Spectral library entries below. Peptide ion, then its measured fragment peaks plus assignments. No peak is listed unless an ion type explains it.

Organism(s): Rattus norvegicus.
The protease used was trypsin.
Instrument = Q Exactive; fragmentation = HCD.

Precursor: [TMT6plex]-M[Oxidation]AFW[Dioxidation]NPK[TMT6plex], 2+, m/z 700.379
230.170 33 tag ion
376.276 5 y1
377.205 4 b1
384.244 6 b2-CH4SO
448.242 1 b2
473.328 33 y2
531.313 5 b3-CH4SO
587.371 5 y3
668.376 100 precursor-CH4SO^2
749.381 9 b4-CH4SO
788.407 9 y4-NH3
805.444 4 y4
863.423 18 b5-CH4SO
927.424 1 b5
952.508 6 y5
960.474 1 b6-CH4SO
1023.545 9 y6
Estimated probability: 90%

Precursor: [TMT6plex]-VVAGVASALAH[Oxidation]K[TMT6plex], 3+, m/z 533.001
110.071 69 imm(H)
230.170 28 tag ion
256.163 5 internal ALA
265.168 64 y2^2
300.687 7 y3^2
301.244 13 a1
329.238 28 b1
357.229 4 y4^2
376.275 5 y1
428.306 20 b2
499.345 24 b3
529.328 16 y2
556.366 100 b4
600.364 16 y3
627.436 16 a5
655.434 81 b5
726.476 41 b6
795.493 36 b7-H2O
813.503 33 b7
866.525 32 b8-H2O
871.517 4 y6
884.540 32 b8
997.619 16 b9
1068.653 13 b10
Estimated probability: 90%

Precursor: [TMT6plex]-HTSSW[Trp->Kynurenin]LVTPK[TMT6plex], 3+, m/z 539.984
110.071 5 imm(H)
173.128 4 internal VT-CO
175.071 2 internal SS
201.123 5 internal VT
225.636 2 b2-H2O^2
230.170 31 tag ion
234.642 4 b2^2
237.168 31 y2^2
260.103 1 internal SW[Trp->Kynurenin]-H2O
269.152 12 b3-H2O^2
278.113 5 internal SW[Trp->Kynurenin]
278.158 8 b3^2
287.691 3 y3^2
312.668 11 b4-H2O^2
321.673 5 b4^2
339.234 3 a1
367.229 16 b1
376.275 55 y1
407.706 12 b5-H2O^2
416.711 45 b5^2
440.281 1 a2
464.248 4 b6-H2O^2
468.276 9 b2
473.328 100 y2
527.317 2 a3
537.298 4 b3-H2O
555.308 13 b3
556.366 4 y3-H2O
574.376 28 y3
614.344 1 a4
624.330 3 b4-H2O
642.340 7 b4
655.433 2 y4-H2O
673.444 13 y4
786.527 2 y5
814.404 6 b5-H2O
832.414 28 b5
917.502 4 a6
927.489 1 b6-H2O
945.498 9 b6
1044.568 1 b7
Estimated probability: 90%

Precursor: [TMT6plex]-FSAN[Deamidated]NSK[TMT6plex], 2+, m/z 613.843
120.080 5 imm(F)
230.170 100 tag ion
349.242 12 a1
376.275 40 y1
377.238 16 b1
463.307 6 y2
464.269 16 b2
507.313 5 a3
535.306 17 b3
560.322 7 y3-NH3
577.351 69 y3
604.836 15 precursor-H2O^2
650.333 57 b4
692.377 29 y4
763.412 5 y5
764.373 4 b5
850.442 19 y6
Estimated probability: 99%

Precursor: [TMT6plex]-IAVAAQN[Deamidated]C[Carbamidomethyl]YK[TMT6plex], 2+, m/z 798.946
230.170 100 tag ion
315.259 31 a1
343.254 38 b1
376.275 21 y1
414.290 63 b2
513.357 45 b3
539.338 17 y2
584.396 32 b4
655.435 7 b5
699.368 62 y3
783.492 6 b6
814.397 25 y4
898.512 6 b7
925.432 9 y5-NH3
942.451 8 y5
1084.527 20 y7
Estimated probability: 99%